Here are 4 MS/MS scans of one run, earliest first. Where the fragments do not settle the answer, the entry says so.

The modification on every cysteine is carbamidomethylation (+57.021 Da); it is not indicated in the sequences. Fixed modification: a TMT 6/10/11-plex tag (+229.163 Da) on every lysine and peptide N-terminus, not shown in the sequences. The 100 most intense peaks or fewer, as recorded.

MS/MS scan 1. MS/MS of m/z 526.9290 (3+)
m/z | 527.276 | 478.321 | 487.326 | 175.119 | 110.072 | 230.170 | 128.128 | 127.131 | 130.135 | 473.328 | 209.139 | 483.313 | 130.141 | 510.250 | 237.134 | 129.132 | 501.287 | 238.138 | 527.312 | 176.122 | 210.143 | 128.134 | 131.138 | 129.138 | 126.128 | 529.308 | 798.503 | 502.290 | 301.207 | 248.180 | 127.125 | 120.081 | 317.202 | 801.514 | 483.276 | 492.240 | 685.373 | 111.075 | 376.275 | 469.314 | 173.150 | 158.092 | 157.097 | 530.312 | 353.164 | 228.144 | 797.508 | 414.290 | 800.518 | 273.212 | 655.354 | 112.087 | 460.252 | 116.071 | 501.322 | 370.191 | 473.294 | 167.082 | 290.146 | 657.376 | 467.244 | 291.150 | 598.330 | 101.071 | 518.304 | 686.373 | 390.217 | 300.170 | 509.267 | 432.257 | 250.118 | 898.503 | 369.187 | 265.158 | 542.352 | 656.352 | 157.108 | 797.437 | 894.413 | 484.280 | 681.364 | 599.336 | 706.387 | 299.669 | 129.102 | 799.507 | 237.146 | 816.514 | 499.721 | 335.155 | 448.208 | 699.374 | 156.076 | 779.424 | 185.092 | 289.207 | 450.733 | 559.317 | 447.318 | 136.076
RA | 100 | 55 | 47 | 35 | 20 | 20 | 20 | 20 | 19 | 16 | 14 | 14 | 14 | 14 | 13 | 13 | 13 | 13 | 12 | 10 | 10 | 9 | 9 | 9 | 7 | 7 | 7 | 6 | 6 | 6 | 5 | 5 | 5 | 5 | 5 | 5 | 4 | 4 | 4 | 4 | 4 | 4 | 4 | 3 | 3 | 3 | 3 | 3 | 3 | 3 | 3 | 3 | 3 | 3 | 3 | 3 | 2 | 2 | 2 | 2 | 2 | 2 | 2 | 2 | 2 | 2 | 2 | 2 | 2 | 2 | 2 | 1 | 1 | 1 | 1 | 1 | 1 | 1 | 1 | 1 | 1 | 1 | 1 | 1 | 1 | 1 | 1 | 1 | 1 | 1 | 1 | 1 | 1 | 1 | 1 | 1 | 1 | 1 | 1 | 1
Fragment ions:
175.119	y1
432.257	y4
529.308	y5
265.158	y5 2+
894.413	y8
317.202	b1
501.287	b3
685.373	b5
157.108	y1-H2O
158.092	y1-NH3
299.669	y6-H3PO4 2+
699.374	y7-H3PO4
483.276	b3-H2O
289.207	a1
473.294	a3
657.376	a5
112.087	imm. R-NH3
230.170	intact tag
126.128	tag reporter
127.125	tag reporter
127.131	tag reporter
128.128	tag reporter
128.134	tag reporter
129.132	tag reporter
129.138	tag reporter
130.135	tag reporter
130.141	tag reporter
131.138	tag reporter
176.122	y1 isotope
484.280	b3-H2O isotope
502.290	b3 isotope
530.312	y5 isotope
686.373	b5 isotope
Proposed peptide: SPSPSPTS[+79.9663]PGSLR (prob. 0.85); or SPSPSPT[+79.9663]SPGSLR (prob. 0.10)
Mods: phosphorylation on S8
Neutral mass: 1577.765 Da

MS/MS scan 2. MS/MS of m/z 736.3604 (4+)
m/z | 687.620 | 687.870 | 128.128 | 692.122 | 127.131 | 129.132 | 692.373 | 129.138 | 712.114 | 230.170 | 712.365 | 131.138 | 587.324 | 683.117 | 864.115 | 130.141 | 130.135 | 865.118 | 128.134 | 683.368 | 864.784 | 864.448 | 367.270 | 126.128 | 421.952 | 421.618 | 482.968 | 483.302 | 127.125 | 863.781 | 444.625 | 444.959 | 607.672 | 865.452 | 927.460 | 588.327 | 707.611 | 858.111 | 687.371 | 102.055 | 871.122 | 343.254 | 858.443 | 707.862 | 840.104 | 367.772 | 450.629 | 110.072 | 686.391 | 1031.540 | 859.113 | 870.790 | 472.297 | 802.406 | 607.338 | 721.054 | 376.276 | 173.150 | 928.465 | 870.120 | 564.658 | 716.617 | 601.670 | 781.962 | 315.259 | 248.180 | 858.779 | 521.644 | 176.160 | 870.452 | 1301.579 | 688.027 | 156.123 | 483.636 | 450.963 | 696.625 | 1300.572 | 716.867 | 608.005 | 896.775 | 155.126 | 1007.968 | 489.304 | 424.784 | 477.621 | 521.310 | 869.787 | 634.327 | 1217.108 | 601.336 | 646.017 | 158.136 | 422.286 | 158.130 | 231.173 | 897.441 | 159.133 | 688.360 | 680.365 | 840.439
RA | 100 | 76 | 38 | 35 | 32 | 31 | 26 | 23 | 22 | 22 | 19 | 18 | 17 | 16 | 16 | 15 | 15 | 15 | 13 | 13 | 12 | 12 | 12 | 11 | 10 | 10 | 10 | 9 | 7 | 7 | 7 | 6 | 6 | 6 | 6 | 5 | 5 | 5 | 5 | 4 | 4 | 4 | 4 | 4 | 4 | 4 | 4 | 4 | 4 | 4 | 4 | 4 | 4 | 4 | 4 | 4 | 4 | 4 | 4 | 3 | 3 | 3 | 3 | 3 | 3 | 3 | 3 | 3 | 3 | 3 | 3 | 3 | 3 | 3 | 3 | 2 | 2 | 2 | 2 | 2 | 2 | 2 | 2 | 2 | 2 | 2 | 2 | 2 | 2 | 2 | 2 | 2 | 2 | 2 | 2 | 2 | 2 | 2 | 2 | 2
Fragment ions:
376.276	y1
367.270	y2 2+
424.784	y3 2+
421.618	y5 3+
1300.572	y16 2+
343.254	b1
472.297	b2
587.324	b3
686.391	b4
927.460	b7-H3PO4
315.259	a1
102.055	imm. E
230.170	intact tag
126.128	tag reporter
127.125	tag reporter
127.131	tag reporter
128.128	tag reporter
128.134	tag reporter
129.132	tag reporter
129.138	tag reporter
130.135	tag reporter
130.141	tag reporter
131.138	tag reporter
231.173	intact tag isotope
367.772	y2 2+ isotope
421.952	y5 3+ isotope
422.286	y5 3+ 2nd isotope
588.327	b3 isotope
928.465	b7-H3PO4 isotope
Proposed peptide: IEDVGS[+79.9663]DEEDDS[+79.9663]GKDKK (prob. 0.90)
Mods: phosphorylation on S6 and phosphorylation on S12
Neutral mass: 2941.412 Da

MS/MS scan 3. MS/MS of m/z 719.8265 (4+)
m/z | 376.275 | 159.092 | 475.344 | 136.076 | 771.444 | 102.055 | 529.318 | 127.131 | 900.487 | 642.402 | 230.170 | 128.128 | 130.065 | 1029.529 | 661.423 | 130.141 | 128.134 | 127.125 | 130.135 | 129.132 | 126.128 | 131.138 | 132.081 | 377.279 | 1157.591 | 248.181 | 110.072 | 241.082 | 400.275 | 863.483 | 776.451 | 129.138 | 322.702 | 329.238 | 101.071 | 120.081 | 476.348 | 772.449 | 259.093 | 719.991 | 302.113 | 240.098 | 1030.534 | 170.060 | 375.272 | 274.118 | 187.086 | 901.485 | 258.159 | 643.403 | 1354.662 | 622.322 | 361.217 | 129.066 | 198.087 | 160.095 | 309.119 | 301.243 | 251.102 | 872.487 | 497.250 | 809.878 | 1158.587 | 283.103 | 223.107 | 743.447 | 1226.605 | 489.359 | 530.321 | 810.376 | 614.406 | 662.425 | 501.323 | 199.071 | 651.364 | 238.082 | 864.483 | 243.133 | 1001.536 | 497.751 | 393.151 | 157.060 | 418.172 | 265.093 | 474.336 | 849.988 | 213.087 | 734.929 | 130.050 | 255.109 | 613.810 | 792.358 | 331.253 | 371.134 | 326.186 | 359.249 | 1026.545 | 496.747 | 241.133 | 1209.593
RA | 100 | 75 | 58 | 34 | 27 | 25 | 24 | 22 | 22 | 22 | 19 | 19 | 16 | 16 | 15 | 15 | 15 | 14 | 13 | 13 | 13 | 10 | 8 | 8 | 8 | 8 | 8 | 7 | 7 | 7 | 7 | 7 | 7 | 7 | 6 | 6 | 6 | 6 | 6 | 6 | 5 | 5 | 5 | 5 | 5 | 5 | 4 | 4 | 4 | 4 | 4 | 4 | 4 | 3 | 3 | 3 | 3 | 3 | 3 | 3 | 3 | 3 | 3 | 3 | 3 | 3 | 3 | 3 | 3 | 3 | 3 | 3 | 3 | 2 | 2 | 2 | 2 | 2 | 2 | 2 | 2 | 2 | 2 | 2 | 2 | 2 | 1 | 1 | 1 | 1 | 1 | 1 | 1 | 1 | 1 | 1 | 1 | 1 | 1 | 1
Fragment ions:
376.275	y1
475.344	y2
661.423	y3
776.451	y4
863.483	y5
1026.545	y6
329.238	b1
400.275	b2
529.318	b3
642.402	b4
771.444	b5
900.487	b6
1029.529	b7
1157.591	b8
359.249	y1-NH3
322.702	y3-NH3 2+
1226.605	b9-H3PO4
1354.662	b10-H3PO4
301.243	a1
501.323	a3
614.406	a4
743.447	a5
872.487	a6
1001.536	a7
223.107	internal SY-CO
241.082	internal EE-H2O
243.133	internal EL
251.102	internal SY
259.093	internal EE
274.118	internal DW-CO
302.113	internal DW
101.071	imm. Q
102.055	imm. E
136.076	imm. Y
159.092	imm. W
230.170	intact tag
126.128	tag reporter
127.125	tag reporter
127.131	tag reporter
128.128	tag reporter
128.134	tag reporter
129.132	tag reporter
129.138	tag reporter
130.135	tag reporter
130.141	tag reporter
131.138	tag reporter
160.095	imm. W isotope
377.279	y1 isotope
476.348	y2 isotope
530.321	b3 isotope
643.403	b4 isotope
662.425	y3 isotope
772.449	b5 isotope
864.483	y5 isotope
901.485	b6 isotope
1030.534	b7 isotope
1158.587	b8 isotope
Proposed peptide: VAELEEEQS[+79.9663]QGSS[+79.9663]SYSDWVK (prob. 0.30); or VAELEEEQS[+79.9663]QGS[+79.9663]SSYSDWVK (prob. 0.30); or VAELEEEQS[+79.9663]QGSSS[+79.9663]YSDWVK (prob. 0.20); or VAELEEEQSQGS[+79.9663]S[+79.9663]SYSDWVK (prob. 0.05)
Neutral mass: 2875.277 Da

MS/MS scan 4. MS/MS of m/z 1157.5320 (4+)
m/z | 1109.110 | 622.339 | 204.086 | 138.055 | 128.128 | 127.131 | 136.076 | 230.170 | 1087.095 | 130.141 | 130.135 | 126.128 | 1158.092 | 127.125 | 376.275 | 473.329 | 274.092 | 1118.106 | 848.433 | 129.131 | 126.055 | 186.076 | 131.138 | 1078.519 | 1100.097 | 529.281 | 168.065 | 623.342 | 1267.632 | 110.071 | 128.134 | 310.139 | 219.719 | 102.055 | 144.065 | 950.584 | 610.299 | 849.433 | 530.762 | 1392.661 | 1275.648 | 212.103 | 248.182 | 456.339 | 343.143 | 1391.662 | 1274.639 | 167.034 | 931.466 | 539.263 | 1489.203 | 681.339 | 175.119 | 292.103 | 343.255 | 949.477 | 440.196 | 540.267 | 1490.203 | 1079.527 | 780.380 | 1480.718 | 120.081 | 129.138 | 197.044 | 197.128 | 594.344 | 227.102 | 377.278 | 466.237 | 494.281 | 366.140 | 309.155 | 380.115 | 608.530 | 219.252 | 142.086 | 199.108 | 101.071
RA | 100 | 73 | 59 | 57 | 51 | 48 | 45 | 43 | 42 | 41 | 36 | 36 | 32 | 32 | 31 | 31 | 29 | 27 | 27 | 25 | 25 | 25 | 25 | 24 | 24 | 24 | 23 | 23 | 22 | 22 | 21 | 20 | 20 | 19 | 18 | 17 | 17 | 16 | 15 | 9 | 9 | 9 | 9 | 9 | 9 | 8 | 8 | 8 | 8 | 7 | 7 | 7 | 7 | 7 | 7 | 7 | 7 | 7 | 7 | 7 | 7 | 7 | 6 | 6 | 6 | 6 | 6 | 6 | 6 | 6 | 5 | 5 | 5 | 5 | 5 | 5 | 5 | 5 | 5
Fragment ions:
376.275	y1
780.380	y4
494.281	b2
622.339	b4
848.433	b6
949.477	b7
1078.519	b8
1489.203	y25-H2O 2+
931.466	b7-H2O
1274.639	b10-H3PO4
594.344	a4
309.155	internal PPN
343.143	internal PNM
440.196	internal PPNM
539.263	internal PPNMV
540.267	internal PLAEE
610.299	internal PPNMVA
102.055	imm. E
110.071	imm. H
136.076	imm. Y
230.170	intact tag
126.128	tag reporter
127.125	tag reporter
127.131	tag reporter
128.128	tag reporter
128.134	tag reporter
129.131	tag reporter
129.138	tag reporter
130.135	tag reporter
130.141	tag reporter
131.138	tag reporter
377.278	y1 isotope
623.342	b4 isotope
849.433	b6 isotope
1079.527	b8 isotope
1275.648	b10-H3PO4 isotope
Proposed peptide: TYGAPETELT[+79.9663]YPPNMVAAPLAEEEHVSSATS[+79.9663]ITECDK (prob. 0.05); or TYGAPETELT[+79.9663]YPPNMVAAPLAEEEHVSSATSIT[+79.9663]ECDK (prob. 0.05); or TYGAPETELTYPPNMVAAPLAEEEHVS[+79.9663]SATS[+79.9663]ITECDK (prob. 0.05); or TYGAPETELTYPPNMVAAPLAEEEHVSS[+79.9663]ATS[+79.9663]ITECDK (prob. 0.05)
Neutral mass: 4626.099 Da

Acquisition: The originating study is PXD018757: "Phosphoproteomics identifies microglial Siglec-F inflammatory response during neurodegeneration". Sample organism: Mus musculus. Conditions of this sample: method: TMT labelled, phosphopeptide enrichment, LC-MS/MS. Proteolysis was carried out with trypsin. Method used for fragmentation: HCD.